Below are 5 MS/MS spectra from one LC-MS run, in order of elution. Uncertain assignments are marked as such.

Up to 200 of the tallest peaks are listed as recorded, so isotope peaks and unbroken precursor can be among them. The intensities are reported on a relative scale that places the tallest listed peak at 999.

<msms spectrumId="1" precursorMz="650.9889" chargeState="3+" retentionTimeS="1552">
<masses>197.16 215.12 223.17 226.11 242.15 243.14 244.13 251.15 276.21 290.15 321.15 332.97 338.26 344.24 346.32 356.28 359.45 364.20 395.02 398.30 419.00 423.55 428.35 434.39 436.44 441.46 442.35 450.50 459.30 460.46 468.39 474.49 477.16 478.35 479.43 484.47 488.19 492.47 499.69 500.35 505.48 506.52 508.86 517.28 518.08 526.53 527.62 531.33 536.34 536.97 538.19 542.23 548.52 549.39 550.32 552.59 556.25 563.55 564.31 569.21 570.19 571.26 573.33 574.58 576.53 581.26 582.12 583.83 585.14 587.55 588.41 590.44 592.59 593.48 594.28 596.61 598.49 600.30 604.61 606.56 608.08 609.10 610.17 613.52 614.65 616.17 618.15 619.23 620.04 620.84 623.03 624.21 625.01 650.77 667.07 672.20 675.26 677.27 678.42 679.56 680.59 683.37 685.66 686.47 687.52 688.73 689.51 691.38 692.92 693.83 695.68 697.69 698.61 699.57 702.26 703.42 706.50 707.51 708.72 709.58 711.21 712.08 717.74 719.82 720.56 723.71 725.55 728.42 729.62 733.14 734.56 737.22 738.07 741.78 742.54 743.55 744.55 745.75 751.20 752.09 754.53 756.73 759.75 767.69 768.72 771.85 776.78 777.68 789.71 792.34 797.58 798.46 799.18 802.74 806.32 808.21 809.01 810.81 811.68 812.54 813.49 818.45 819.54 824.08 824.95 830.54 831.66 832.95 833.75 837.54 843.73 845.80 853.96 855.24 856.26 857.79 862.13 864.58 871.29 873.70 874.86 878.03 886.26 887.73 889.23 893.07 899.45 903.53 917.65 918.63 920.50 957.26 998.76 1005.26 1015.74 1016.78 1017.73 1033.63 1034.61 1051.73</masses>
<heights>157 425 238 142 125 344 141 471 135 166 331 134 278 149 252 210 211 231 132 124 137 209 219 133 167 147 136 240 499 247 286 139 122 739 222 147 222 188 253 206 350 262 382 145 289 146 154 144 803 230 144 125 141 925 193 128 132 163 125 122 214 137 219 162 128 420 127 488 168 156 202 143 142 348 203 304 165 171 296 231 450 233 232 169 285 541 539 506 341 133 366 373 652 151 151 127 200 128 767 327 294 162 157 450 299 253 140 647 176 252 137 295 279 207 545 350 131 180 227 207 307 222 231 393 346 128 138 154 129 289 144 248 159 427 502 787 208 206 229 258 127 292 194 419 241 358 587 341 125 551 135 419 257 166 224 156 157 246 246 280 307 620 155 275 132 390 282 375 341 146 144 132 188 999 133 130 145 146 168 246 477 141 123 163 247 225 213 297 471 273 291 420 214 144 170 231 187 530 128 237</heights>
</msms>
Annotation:
276.21,y2
478.35,y4
549.39,y5
686.47,y6
743.55,y7
830.54,y8
459.30,y9(2+)
508.86,y10(2+)
741.78,y14(2+)
798.46,y15(2+)
855.24,y16(2+)
243.14,b2
356.28,b3
702.26,b13(2+)
479.43,y4 M+1
550.32,y5 M+1
744.55,y7 M+1
Candidate: ELLIGNEKVSSGHATTTR + a calcium ion in place of two protons (+37.947 Da) (site open)
Match confidence: very likely, 90%

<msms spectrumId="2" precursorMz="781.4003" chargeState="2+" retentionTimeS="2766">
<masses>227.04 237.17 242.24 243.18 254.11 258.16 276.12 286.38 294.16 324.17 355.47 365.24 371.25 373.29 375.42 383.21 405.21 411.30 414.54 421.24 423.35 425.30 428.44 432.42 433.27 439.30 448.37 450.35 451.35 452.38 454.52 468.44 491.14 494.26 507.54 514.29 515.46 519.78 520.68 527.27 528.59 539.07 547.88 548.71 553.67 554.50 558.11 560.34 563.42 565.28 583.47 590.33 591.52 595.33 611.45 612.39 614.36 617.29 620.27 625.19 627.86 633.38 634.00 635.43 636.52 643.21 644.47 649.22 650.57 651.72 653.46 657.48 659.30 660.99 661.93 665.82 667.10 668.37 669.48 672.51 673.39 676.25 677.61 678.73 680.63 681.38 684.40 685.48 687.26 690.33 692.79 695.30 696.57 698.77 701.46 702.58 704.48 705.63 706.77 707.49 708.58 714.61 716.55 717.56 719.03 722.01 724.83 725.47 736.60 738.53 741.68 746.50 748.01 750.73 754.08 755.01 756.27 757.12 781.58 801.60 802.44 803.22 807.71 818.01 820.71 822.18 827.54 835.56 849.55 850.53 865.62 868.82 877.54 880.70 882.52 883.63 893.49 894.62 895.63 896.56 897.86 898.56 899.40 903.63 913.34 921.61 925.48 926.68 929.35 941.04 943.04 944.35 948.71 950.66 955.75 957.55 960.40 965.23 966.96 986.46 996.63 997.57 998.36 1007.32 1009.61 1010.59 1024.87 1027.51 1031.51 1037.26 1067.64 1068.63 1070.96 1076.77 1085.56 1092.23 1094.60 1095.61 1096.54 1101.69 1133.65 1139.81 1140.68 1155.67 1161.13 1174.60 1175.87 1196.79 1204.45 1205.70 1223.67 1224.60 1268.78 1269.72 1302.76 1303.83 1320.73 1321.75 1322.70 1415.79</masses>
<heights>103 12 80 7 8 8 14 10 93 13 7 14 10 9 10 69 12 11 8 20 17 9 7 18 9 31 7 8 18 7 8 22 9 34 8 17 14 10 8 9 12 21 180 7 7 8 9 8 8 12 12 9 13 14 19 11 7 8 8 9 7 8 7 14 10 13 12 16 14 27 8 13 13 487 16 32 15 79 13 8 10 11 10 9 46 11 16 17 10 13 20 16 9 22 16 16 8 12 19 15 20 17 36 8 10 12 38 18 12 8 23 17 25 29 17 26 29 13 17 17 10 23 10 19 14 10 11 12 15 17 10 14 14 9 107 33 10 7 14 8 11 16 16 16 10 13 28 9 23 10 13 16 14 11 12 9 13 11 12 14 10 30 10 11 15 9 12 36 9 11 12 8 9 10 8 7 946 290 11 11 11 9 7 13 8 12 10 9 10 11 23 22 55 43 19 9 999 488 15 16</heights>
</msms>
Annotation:
294.16,y2
494.26,y4
668.37,y5
882.52,y7
997.57,y8
1094.60,y9
547.88,y9(2+)
1223.67,y10
1320.73,y11
660.99,y11(2+)
242.24,b2
468.44,b4
680.63,b6
1268.78,b11
669.48,y5 M+1
883.63,y7 M+1
1095.61,y9 M+1
1269.72,b11 M+1
1321.75,y11 M+1
Candidate: LKPEPDTLC[Propionamide]AEFK
Match confidence: very likely, 90%
Molecular formula: C70H112N16O22S | Calculated monoisotopic mass: 1560.7858 Da

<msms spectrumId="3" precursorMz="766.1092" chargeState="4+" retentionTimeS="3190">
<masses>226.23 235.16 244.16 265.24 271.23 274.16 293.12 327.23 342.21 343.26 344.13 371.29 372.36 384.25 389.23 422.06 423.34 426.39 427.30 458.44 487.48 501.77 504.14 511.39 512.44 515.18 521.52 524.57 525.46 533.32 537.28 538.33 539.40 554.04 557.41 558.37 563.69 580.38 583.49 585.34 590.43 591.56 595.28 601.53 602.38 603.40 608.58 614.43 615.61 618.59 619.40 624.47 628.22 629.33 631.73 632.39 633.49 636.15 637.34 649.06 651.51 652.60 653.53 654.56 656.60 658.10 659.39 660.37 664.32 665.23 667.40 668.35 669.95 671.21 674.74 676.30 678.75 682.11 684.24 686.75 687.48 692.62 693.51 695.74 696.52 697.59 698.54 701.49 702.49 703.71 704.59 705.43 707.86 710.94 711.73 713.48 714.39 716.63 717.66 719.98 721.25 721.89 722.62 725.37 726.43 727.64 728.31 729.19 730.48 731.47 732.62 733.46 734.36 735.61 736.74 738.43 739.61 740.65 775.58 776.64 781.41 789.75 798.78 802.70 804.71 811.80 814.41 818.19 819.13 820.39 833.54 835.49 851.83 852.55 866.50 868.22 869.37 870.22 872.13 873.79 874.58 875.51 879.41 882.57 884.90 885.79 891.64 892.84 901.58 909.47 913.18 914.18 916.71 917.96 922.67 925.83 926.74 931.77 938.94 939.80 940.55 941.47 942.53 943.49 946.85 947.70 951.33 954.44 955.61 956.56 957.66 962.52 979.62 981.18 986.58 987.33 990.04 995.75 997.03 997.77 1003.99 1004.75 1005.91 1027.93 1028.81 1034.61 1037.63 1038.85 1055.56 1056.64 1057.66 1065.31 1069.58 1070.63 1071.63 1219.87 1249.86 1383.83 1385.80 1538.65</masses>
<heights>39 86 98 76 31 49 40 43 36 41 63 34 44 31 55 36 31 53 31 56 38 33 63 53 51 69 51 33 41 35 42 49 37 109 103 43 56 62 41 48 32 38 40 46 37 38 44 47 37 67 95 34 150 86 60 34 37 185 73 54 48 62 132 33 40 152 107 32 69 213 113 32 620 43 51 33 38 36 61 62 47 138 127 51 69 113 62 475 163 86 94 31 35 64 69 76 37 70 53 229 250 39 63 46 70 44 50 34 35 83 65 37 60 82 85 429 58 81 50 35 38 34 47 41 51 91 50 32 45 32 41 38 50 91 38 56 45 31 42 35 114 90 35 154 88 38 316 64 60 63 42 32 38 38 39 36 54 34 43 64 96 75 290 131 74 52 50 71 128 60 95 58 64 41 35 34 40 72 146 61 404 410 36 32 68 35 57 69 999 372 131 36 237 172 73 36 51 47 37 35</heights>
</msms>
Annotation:
244.16,y2
697.59,y6
882.57,y8
811.80,y14(2+)
891.64,y15(2+)
955.61,y16(2+)
669.95,y17(3+)
389.23,b3
667.40,b5
942.53,b7
1055.56,b8
721.25,b11(2+)
701.49,y18-H2O(3+)
668.35,b5 M+1
698.54,y6 M+1
943.49,b7 M+1
Candidate: KLFDYC[Carbamidomethyl]DIPQC[Carbamidomethyl]ESSFDC[Propionamide]GKPKVEPK
Match confidence: likely, 70%

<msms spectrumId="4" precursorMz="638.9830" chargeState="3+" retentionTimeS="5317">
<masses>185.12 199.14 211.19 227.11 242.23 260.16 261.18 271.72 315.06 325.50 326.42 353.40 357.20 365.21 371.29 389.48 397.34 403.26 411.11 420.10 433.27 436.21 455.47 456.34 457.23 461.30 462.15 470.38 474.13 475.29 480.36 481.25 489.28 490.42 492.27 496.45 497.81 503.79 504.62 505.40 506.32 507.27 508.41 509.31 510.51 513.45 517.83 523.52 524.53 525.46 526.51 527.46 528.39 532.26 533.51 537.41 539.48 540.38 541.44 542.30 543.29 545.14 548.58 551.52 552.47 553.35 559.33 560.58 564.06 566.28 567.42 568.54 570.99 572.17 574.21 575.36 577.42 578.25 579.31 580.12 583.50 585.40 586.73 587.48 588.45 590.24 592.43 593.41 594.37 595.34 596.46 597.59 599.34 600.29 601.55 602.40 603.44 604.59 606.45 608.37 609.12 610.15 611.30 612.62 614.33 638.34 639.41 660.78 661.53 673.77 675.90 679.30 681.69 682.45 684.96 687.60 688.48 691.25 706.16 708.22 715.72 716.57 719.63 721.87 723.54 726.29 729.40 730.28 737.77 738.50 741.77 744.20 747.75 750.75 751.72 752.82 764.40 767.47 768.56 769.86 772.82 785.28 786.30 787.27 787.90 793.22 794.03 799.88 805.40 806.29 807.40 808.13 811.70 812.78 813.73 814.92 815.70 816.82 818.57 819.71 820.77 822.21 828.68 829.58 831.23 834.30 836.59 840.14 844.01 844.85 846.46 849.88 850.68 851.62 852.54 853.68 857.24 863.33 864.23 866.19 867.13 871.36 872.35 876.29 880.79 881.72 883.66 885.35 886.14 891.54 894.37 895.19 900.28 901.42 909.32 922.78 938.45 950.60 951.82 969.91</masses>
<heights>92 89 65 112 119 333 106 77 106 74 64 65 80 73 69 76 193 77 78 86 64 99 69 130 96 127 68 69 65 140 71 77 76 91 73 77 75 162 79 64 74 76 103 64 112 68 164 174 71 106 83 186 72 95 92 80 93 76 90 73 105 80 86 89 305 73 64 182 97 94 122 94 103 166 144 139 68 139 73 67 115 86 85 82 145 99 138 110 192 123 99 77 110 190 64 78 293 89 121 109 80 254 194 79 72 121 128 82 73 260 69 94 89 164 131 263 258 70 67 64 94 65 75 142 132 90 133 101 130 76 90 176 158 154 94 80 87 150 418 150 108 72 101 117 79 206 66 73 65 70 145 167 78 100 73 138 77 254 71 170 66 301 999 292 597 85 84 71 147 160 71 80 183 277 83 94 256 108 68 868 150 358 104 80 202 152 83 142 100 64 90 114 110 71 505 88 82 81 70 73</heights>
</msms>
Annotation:
260.16,y2
552.47,y4
768.56,y6
866.19,y14(2+)
185.12,b2
541.44,b5
828.68,b14(2+)
553.35,y4 M+1
Candidate: ALVEQVDQLLTDYEIK + a calcium ion in place of two protons (+37.947 Da) (site open)
Match confidence: very likely, 90%

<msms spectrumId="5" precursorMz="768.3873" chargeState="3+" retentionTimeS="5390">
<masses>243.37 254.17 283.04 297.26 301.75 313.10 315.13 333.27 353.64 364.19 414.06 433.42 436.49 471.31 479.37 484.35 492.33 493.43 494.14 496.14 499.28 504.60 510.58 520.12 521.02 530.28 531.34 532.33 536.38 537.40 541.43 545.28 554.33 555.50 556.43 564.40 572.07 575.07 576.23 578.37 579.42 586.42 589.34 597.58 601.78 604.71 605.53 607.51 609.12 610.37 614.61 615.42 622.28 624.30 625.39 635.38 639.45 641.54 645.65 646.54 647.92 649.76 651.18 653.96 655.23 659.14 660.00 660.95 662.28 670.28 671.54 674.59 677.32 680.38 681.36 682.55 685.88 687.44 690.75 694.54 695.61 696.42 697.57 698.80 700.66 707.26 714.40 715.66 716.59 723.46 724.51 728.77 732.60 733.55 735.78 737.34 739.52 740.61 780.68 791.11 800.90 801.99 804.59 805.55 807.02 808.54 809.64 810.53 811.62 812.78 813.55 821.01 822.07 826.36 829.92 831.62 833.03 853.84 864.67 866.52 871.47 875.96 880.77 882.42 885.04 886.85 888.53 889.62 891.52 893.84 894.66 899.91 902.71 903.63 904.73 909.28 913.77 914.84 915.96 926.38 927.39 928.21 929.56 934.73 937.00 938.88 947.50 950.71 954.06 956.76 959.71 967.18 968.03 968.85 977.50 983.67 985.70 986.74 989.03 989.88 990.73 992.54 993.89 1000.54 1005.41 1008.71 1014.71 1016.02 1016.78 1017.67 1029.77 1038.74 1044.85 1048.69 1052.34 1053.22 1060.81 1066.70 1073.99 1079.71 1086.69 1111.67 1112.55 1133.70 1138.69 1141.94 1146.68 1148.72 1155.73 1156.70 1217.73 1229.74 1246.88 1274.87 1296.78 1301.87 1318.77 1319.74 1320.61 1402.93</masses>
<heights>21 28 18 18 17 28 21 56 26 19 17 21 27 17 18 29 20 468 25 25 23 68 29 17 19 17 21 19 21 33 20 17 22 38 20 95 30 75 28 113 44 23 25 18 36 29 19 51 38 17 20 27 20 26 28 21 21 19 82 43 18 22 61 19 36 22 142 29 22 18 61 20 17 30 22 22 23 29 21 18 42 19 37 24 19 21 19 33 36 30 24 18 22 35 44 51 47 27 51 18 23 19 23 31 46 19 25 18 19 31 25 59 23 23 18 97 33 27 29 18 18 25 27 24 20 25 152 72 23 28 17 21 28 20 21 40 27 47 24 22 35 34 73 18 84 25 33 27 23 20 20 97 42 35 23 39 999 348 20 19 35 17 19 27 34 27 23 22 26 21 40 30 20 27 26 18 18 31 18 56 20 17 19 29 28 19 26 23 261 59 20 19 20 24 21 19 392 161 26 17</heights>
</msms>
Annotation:
333.27,y2
645.65,y5
831.62,y7
888.53,y8
985.70,y9
493.43,y9(2+)
1148.72,y10
967.18,y16(2+)
1008.71,b9
1155.73,b10
578.37,b10(2+)
1318.77,b11
660.00,b11(2+)
646.54,y5 M+1
889.62,y8 M+1
986.74,y9 M+1
1156.70,b10 M+1
1319.74,b11 M+1
Candidate: ATVVC[Carbamidomethyl]LINDFYPGSVNVVWK and a sodium ion in place of a proton (+21.982 Da), position not fixed by the fragments
Match confidence: very likely, 90%

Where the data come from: In terms of species, the sample is from Ovis aries. Experimental condition: strain: Ile-de-France; material: granulosa cells from preovulatory follicles; fraction: gel band 1. The digest was prepared with trypsin. What were the spectra measured on? LTQ Orbitrap Velos. Fragments were measured at unit resolution, so match them within 0.5 m/z.